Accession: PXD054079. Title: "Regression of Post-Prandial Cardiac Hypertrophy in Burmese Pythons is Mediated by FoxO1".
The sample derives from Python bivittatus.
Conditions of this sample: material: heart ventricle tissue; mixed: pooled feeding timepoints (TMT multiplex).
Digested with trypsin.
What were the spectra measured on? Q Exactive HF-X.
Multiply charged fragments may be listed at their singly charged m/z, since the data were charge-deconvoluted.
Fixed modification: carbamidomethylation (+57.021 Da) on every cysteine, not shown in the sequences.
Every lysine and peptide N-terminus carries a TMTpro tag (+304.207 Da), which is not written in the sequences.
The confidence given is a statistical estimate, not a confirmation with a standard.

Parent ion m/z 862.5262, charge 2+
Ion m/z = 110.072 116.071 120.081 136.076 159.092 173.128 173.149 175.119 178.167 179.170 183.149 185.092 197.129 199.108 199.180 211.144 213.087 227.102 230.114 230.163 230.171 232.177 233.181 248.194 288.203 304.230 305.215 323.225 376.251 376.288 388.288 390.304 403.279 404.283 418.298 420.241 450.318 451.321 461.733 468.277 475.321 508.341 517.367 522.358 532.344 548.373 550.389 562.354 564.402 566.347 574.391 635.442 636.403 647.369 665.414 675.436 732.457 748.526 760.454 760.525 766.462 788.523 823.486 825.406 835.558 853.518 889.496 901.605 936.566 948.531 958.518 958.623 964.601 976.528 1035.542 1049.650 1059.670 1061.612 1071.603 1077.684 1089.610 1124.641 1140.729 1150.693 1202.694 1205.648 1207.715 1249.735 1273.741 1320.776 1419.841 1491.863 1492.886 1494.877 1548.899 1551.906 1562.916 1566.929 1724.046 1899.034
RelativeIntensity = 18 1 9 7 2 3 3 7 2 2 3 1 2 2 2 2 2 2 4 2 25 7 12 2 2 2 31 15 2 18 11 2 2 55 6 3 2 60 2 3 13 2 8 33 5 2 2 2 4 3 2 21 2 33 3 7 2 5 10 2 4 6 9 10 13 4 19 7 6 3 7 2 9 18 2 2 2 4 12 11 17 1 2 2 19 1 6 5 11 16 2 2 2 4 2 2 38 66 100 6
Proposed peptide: VAGDIESLLAK
Confidence: high
Mods: only the fixed ones | Calculated monoisotopic mass: 1723.0377 Da | Mass error: +0.1 ppm | Bonds covered: 10 of 10 | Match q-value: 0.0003 | Species: Python bivittatus | Neutral mass: 1723.038 Da | Order taken from the database: none
Marked peaks:
305.215,tag ion
376.288,a1
404.283,b1
451.321,y1
475.321,b2
522.358,y2
532.344,b3
635.442,y3
647.369,b4
732.457,a5
748.526,y4
760.454,b5
835.558,y5
853.518,p-H2O^2
889.496,b6
948.531,a7
958.518,b7-H2O
964.601,y6
976.528,b7
1059.670,y7-H2O
1061.612,a8
1071.603,b8-H2O
1077.684,y7
1089.610,b8
1202.694,b9
1249.735,y9
1273.741,b10
1320.776,y10
1724.046,p